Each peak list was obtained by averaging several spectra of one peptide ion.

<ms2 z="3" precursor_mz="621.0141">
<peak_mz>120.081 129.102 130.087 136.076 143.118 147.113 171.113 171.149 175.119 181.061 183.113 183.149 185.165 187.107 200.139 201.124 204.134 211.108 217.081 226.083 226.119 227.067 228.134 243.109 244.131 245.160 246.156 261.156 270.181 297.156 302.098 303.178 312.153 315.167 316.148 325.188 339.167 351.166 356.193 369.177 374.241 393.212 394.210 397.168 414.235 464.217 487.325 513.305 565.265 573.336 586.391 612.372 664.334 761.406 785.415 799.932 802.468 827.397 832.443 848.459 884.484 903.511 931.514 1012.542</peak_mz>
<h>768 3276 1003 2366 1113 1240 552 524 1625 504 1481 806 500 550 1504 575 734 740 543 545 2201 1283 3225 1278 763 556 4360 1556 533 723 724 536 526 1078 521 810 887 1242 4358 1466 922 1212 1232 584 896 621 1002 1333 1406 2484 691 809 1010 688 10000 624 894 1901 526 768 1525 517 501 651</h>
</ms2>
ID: DKAVVVTSGTTSEVLLNK
Chance of being right: 0.99
Modified residues: none
Elemental formula: C80H141N21O29
Theoretical neutral mass: 1860.0204 Da
Intensity explained: 24%
Cleavages seen: 12 of 17
Source protein: Glutamate/aspartate import solute-binding protein (gltI, P37902)
Protein positions: 153-170
Protein's organism: Escherichia coli
Order taken from the database: D1-K2, T7-T10, S12-E13
Annotated peaks: {"129.102": "y1-H2O", "130.087": "y1-NH3", "147.113": "y1", "226.119": "b2-H2O", "244.131": "b2", "261.156": "y2", "270.181": "AVV internal", "297.156": "b3-H2O", "315.167": "b3", "316.148": "SEV internal", "374.241": "y3", "414.235": "b4", "487.325": "y4", "513.305": "b5", "586.391": "y5", "612.372": "b6", "802.468": "y7", "903.511": "y8"}

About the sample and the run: The specimen is from Escherichia coli. Fragmentation: HCD.